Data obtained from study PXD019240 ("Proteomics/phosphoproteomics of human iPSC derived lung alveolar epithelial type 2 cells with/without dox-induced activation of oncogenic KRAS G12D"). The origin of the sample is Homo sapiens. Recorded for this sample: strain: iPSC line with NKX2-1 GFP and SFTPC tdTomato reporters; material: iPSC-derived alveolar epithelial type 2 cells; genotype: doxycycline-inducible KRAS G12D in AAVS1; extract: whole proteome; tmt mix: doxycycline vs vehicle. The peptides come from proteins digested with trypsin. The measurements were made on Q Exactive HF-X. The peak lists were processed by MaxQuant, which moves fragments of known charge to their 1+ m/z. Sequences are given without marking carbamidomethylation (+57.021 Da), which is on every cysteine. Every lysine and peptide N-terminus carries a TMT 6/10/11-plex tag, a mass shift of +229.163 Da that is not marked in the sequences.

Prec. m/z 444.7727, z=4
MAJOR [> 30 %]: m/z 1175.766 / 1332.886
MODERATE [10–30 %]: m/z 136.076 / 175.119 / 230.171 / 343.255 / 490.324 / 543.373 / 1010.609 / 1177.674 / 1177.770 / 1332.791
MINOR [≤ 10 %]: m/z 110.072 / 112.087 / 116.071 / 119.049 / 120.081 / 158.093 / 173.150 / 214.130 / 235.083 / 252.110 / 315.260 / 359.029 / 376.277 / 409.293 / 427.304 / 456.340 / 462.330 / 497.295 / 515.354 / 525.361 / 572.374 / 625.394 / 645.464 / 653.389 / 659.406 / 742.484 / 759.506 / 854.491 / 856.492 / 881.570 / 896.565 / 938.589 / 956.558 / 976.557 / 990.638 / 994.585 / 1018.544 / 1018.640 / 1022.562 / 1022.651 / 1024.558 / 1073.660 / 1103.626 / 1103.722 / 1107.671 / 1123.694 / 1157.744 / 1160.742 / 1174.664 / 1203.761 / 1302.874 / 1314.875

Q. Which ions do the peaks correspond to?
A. y(1) = 175.119; y(3) = 645.464; y(4) = 759.506; y(5) = 896.565; y(6) = 1010.609; y(7) = 1123.694; b(1) = 343.255; b(2) = 490.324; b(3) = 653.389; y(1)-NH3 = 158.093; y(2)-NH3 = 515.354; y(4)-NH3 = 742.484; y(6)-NH3 2+ = 497.295; a(1) = 315.260; a(2) = 462.330; a(3) = 625.394; imm(H) = 110.072; imm(R-NH3) = 112.087; imm(F) = 120.081; imm(Y) = 136.076; intact tag = 230.171

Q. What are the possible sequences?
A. IFYINHNIKR
ID confidence: 0.99
Also possible: none in contention

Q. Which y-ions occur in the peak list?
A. y1, y3, y4, y5, y6 and y7.

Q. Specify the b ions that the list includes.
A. b1, b2 and b3.